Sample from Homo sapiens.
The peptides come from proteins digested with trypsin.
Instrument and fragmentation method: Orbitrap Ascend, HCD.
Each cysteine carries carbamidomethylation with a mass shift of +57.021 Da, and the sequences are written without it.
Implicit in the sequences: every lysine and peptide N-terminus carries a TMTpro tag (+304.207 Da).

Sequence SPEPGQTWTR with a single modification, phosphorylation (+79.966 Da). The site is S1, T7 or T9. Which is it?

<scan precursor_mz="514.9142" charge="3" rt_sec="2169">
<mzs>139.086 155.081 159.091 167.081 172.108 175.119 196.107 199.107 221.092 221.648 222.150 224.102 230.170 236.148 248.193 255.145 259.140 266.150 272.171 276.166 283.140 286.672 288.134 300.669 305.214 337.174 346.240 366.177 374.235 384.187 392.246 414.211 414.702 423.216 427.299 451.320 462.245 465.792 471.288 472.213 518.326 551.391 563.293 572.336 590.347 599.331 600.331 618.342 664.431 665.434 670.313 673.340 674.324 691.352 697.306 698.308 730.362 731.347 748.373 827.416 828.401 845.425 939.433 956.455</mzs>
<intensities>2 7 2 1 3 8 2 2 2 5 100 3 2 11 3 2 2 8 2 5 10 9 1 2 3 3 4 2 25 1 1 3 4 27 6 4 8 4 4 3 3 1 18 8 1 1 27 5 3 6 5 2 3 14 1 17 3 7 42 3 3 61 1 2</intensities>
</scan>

The modification resides on S1; written in full, S[+79.9663]PEPGQTWTR. S1, not T7, is consistent with y7++ at 423.216, y6 at 748.373 and y7 at 845.425. The modification must be on S1, not on T9, to fit y7++ at 423.216, y6 at 748.373 and y7 at 845.425.

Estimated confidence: 99%
Explained peaks: 155.081: internal PG; 159.091: W immonium; 175.119: y1; 259.140: y2-NH3; 276.166: y2; 283.140: internal PGQ; 288.134: internal TW; 305.214: tag ion; 337.174: y5-H2O++; 366.177: y6-NH3++; 384.187: internal PGQT; 414.211: y7-H2O++; 414.702: y7-NH3++; 423.216: y7++; 462.245: y3; 471.288: b2-H3PO4; 472.213: b1; 563.293: y4; 600.331: b3-H3PO4; 670.313: a3; 673.340: y5-H2O; 674.324: y5-NH3; 691.352: y5; 698.308: b3; 730.362: y6-H2O; 731.347: y6-NH3; 748.373: y6; 827.416: y7-H2O; 828.401: y7-NH3; 845.425: y7; 956.455: y8-H2O